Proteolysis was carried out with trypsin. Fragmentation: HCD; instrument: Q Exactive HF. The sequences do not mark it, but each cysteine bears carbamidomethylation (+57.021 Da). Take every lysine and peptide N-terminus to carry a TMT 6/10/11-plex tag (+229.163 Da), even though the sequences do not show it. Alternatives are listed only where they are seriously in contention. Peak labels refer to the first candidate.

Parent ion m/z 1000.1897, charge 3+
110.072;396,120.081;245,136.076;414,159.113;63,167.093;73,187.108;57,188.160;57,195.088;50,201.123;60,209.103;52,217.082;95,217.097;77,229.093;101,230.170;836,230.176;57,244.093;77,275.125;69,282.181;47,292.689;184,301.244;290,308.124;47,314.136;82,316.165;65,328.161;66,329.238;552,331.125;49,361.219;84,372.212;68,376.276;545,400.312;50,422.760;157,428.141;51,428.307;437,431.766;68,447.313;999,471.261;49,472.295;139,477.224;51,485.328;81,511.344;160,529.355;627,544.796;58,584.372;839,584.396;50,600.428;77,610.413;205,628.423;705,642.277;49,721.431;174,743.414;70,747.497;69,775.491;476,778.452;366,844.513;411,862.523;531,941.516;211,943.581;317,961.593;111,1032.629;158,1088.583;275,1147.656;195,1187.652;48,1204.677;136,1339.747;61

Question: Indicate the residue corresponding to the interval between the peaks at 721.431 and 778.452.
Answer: Observed difference: 57.021. Matching residue: glycine (G). Residue mass: 57.021.

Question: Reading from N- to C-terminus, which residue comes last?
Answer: It is lysine (K).

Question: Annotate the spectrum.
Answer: 376.276 [y(1)]; 447.313 [y(2)]; 584.372 [y(3)]; 292.689 [y(3)++]; 721.431 [y(4)]; 361.219 [y(4)++]; 778.452 [y(5)]; 941.516 [y(6)]; 471.261 [y(6)++]; 1088.583 [y(7)]; 544.796 [y(7)++]; 1187.652 [y(8)]; 329.238 [b(1)]; 428.307 [b(2)]; 529.355 [b(3)]; 628.423 [b(4)]; 775.491 [b(5)]; 862.523 [b(6)]; 961.593 [b(7)]; 1032.629 [b(8)]; 1147.656 [b(9)]; 1204.677 [b(10)]; 511.344 [b(3)-H2O]; 610.413 [b(4)-H2O]; 844.513 [b(6)-H2O]; 943.581 [b(7)-H2O]; 301.244 [a(1)]; 400.312 [a(2)]; 600.428 [a(4)]; 747.497 [a(5)]; 159.113 [internal-SV-CO]; 167.093 [internal-GH-CO]; 187.108 [internal-SV]; 195.088 [internal-GH]; 201.123 [internal-VT]; 209.103 [internal-HA]; 217.082 [internal-SE]; 229.093 [internal-NN]; 244.093 [internal-EN]; 275.125 [internal-HH]; 308.124 [internal-GYS]; 328.161 [internal-NNV]; 331.125 [internal-SEN]; 110.072 [immonium H]; 120.081 [immonium F]; 136.076 [immonium Y]; 230.170 [whole tag]

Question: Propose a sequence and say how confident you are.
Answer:
  VVTVFSVADGYSENNVFYGHHAK (confidence 99%)

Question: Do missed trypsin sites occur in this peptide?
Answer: Zero.

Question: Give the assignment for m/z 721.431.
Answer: The m/z 721.431 peak is y(4), meaning the last 4 residues (HHAK), charge 1+.

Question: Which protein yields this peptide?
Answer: WD repeat-containing protein 1 (WDR1, O75083), residues 512 to 534.